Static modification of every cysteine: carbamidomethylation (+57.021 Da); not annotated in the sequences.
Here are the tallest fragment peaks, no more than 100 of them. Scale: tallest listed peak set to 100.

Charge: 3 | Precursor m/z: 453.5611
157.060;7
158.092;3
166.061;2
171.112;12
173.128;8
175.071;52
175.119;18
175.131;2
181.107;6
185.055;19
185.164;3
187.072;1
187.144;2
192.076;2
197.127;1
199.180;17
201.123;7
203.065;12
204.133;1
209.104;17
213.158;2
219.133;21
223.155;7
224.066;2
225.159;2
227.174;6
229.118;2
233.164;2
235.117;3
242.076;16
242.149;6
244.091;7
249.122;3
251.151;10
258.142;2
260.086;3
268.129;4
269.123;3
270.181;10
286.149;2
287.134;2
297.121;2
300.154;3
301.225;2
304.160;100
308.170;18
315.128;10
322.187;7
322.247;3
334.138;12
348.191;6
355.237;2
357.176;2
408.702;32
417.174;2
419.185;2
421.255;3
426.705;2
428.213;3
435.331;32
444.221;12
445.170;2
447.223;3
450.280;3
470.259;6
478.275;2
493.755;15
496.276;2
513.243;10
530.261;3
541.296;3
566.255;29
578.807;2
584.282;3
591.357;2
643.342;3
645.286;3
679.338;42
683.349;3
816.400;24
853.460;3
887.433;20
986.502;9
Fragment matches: 175.12 is y1 +R, 304.16 is y2 +E, 419.19 is y3 +D, 566.26 is y4 +F, 679.34 is y5 +L, 816.40 is y6 +H, 408.70 is y6^2, 887.43 is y7 +A, 444.22 is y7^2, 986.50 is y8 +V, 493.76 is y8^2, 578.81 is y10^2 +GI, 203.07 is b2 +DS, 260.09 is b3 +G, 158.09 is y1-NH3, 286.15 is y2-H2O, 287.13 is y2-NH3, 541.30 is y9-H2O^2, 185.06 is b2-H2O, 242.08 is b3-H2O, 175.07 is a2, 171.11 is internal-GI, 181.11 is internal-AH-CO, 185.16 is internal-IV-CO, 209.10 is internal-AH, 213.16 is internal-IV, 223.16 is internal-HL-CO, 251.15 is internal-HL, 258.14 is internal-SGI, 270.18 is internal-GIV, 308.17 is internal-VAH, 322.19 is internal-AHL, 421.26 is internal-IVAH, 513.24 is internal-HLFD
Suggested sequence: DSGIVAHLFDER
How sure: high
Not ruled out: n/a
Modifications: none
Monoisotopic mass: 1357.6626 Da
Precursor error: -0.9 ppm
Bonds covered: 10 of 11
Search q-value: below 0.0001
Neutral mass: 1357.661 Da
Order not shown by the fragments: D1-S2

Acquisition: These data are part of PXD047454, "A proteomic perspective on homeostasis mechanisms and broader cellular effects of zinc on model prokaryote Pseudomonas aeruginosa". Sample organism: Pseudomonas aeruginosa PAO1. Experimental condition: material: cells; medium: M9 minimal medium; time: 16 h (mid-log phase). Digested with trypsin. Run on Q Exactive.